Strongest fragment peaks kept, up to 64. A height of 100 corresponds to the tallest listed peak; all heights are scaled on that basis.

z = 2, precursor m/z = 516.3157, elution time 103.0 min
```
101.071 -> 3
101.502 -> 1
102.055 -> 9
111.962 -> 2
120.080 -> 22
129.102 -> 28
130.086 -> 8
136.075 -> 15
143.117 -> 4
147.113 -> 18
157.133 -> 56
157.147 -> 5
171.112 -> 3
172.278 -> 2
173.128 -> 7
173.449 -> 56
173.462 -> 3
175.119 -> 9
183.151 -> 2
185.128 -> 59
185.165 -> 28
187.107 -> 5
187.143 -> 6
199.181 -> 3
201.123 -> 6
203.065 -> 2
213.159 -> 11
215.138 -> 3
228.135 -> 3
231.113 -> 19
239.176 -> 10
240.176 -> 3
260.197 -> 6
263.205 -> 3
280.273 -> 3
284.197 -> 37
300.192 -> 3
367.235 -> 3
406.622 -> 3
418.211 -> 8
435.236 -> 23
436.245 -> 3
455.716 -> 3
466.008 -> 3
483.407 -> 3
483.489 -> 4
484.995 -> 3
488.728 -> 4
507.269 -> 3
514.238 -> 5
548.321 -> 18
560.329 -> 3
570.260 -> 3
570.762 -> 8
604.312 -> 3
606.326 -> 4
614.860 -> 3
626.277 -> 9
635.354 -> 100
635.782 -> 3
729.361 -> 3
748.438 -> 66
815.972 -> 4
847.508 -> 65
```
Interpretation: AIVISLPYR, 99%
Mods: none; Chemical formula: C49H82N12O12; Monoisotopic mass: 1030.6175 Da; Share of listed intensity explained: 62%; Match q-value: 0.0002; Protein match: AAA+ ATPase domain-containing protein (CLOSTASPAR_01236, C0CW82); Position in protein: 168-176
Peak identities: 175.119 = y1, 435.236 = y3, 548.321 = y4, 635.354 = y5, 748.438 = y6, 847.508 = y7, 185.128 = b2, 284.197 = b3, 418.211 = y3-17, 157.133 = a2, 173.128 = internal-IS-28, 185.165 = internal-IV-28, 201.123 = internal-IS, 213.159 = internal-IV, 300.192 = internal-VIS, 136.075 = immonium Y

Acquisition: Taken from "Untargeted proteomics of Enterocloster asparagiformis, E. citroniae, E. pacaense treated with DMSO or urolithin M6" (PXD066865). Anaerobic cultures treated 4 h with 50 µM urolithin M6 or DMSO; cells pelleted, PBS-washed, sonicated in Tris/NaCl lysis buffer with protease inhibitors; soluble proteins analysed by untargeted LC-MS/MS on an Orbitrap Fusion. The sample: material: cell lysate; treatment: vehicle (DMSO); time: 4 h. enzyme=trypsin. The instrument used was Orbitrap Fusion.